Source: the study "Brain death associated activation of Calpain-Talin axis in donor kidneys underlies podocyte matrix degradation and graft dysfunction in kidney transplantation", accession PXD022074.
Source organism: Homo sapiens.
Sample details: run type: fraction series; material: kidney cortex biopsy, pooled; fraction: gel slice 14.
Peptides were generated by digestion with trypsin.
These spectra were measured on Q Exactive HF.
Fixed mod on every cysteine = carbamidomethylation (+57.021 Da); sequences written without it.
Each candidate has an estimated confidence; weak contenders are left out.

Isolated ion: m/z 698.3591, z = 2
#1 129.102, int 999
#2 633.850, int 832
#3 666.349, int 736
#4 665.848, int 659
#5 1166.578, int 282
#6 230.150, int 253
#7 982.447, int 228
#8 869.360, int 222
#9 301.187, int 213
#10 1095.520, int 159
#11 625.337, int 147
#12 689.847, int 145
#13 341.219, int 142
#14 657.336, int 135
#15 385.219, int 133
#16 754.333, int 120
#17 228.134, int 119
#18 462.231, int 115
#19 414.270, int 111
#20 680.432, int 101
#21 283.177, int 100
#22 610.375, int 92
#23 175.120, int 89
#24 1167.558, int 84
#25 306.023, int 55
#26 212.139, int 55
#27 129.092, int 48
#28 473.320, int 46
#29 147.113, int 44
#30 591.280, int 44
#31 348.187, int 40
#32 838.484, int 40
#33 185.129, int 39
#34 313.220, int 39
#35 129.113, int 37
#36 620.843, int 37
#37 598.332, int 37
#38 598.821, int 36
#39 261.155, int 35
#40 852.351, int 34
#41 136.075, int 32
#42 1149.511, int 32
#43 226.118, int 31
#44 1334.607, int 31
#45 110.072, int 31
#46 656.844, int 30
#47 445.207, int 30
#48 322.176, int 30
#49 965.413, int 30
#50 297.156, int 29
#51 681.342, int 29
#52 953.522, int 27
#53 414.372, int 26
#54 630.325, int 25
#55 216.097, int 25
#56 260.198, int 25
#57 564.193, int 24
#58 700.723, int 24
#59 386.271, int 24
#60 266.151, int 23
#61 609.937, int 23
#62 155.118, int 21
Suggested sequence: TKALIDYENSNK (almost certain, 99%)
Modified residues: none; Calculated monoisotopic mass: 1394.7042 Da; Share of listed intensity explained: 43%; Bond coverage: 9 of 11; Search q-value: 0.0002; From protein: Sorting nexin-5 (SNX5, Q9Y5X3); Observed mass: 1394.704 Da; Order taken from the database: T1-K2, Y7-E8
Fragment ions: y1-H2O = 129.102, y10 = 1166.578, b2 = 230.150, y8 = 982.447, y7 = 869.360, b3 = 301.187, y9 = 1095.520, parent-NH3++ = 689.847, y6 = 754.333, y4 = 462.231, b4 = 414.270, b3-H2O = 283.177, b2-H2O = 212.139, y1 = 147.113, y3 = 348.187, y2 = 261.155, imm(Y) = 136.075, y4-NH3 = 445.207, y8-NH3 = 965.413